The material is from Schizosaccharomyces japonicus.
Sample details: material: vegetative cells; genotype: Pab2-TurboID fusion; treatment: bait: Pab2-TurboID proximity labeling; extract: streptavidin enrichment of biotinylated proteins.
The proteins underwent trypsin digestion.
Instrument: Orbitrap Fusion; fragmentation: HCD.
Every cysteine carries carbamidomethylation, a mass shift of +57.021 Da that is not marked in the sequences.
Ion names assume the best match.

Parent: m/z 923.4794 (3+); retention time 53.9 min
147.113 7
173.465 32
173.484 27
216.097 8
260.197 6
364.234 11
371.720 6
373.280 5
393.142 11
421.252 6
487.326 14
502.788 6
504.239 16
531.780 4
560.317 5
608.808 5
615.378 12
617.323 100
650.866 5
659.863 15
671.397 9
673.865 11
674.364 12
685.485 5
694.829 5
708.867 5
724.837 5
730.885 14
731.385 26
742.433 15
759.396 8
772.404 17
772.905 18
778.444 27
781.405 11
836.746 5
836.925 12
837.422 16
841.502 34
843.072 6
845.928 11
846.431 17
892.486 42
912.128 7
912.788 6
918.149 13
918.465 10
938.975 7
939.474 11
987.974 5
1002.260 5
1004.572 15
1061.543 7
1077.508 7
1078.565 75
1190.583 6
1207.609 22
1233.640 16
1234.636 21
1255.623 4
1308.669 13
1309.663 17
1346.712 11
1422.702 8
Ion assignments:
y1: 147.113
y2: 260.197
y3: 373.280
y4: 487.326
y5: 615.378
y6: 778.444
y7: 892.486
y8: 1078.565
y9: 1207.609
y10: 1308.669
y11: 1422.702
b3: 364.234
b4: 421.252
b6: 671.397
b7: 742.433
b7++: 371.720
b8: 841.502
b9: 1004.572
b9++: 502.788
b11: 1233.640
b11++: 617.323
b12: 1346.712
b12++: 673.865
b13++: 730.885
b14++: 781.405
b15++: 845.928
b16++: 938.975
b18++: 1077.508
y8-NH3: 1061.543
y9-NH3: 1190.583
y12-H2O++: 759.396
b11-NH3++: 608.808
b14-H2O++: 772.404
b14-NH3++: 772.905
b15-H2O++: 836.925
b15-NH3++: 837.422
internal NT: 216.097
internal YND: 393.142
b12++ M+1: 674.364
b15++ M+1: 846.431
b16++ M+1: 939.474
b11 M+1: 1234.636
y10 M+1: 1309.663
Plausible peptides:
1. LIHGLHAVYNDINTEWNYQNLLK (confidence 99%)
PTMs: none
Elemental formula: C127H190N34O36
Precursor mass error: +2.9 ppm
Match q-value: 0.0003